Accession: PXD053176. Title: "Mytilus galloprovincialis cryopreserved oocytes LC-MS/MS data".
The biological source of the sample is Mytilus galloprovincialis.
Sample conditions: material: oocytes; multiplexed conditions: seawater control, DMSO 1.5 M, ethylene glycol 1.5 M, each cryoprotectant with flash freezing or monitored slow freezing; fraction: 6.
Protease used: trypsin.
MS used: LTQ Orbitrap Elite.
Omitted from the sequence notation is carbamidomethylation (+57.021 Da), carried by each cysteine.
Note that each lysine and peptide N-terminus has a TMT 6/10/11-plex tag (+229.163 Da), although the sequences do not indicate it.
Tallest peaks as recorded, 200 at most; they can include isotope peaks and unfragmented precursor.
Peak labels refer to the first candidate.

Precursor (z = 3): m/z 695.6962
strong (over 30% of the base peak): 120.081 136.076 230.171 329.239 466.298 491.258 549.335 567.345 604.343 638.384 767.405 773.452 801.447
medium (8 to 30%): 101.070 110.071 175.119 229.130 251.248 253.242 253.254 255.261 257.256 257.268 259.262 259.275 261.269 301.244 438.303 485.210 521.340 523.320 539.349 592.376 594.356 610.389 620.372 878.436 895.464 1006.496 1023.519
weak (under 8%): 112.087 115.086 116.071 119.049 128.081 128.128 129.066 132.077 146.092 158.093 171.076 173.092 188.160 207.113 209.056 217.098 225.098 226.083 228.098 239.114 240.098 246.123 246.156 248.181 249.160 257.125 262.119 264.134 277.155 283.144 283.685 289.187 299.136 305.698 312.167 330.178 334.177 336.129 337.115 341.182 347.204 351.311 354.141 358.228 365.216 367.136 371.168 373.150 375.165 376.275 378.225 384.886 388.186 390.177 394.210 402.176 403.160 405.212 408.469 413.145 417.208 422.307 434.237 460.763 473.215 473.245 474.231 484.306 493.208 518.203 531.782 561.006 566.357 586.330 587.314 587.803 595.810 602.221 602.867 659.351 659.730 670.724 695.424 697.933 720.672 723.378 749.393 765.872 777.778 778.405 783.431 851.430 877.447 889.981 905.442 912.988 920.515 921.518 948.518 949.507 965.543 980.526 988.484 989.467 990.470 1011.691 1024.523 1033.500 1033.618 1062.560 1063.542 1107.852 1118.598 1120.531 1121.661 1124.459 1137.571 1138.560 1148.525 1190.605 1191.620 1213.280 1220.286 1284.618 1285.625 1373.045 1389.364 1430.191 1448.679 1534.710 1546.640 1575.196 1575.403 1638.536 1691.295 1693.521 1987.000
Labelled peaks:
175.12 y1 +R
246.16 y2 +A
347.20 y3 +T
434.24 y4 +S
491.26 y5 +G
604.34 y6 +L
767.41 y7 +Y
895.46 y8 +Q
1023.52 y9 +Q
1137.57 y10 +N
329.24 b1 +V
466.30 b2 +H
567.35 b3 +T
638.38 b4 +A
801.45 b5 +Y
948.52 b6 +F
1062.56 b7 +N
531.78 b7++
595.81 b8++ +Q
158.09 y1-NH3
229.13 y2-NH3
330.18 y3-NH3
417.21 y4-NH3
473.25 y5-H2O
474.23 y5-NH3
586.33 y6-H2O
587.31 y6-NH3
749.39 y7-H2O
877.45 y8-H2O
878.44 y8-NH3
1006.50 y9-NH3
1120.53 y10-NH3
549.34 b3-H2O
620.37 b4-H2O
783.43 b5-H2O
301.24 a1
438.30 a2
539.35 a3
610.39 a4
773.45 a5
920.52 a6
173.09 TA internal
239.11 HT internal
249.16 YL-CO internal
257.13 QQ internal
262.12 FN internal
277.16 YL internal
334.18 YLG internal
371.17 NQQ internal
390.18 FNQ internal
405.21 QYL internal
473.22 HTAY internal
101.07 imm Q
110.07 imm H
112.09 imm R-NH3
120.08 imm F
136.08 imm Y
230.17 whole tag
128.13 tag reporter
921.52 a6 isotope
1024.52 y9 isotope
Rank 1: VHTAYFNQQYLGSTAR
ID confidence: 0.99
PTMs: only the fixed ones | Precursor error: +1.2 ppm | Share of listed intensity explained: 71% | Neutral mass: 2084.067 Da | Order not shown by the fragments: none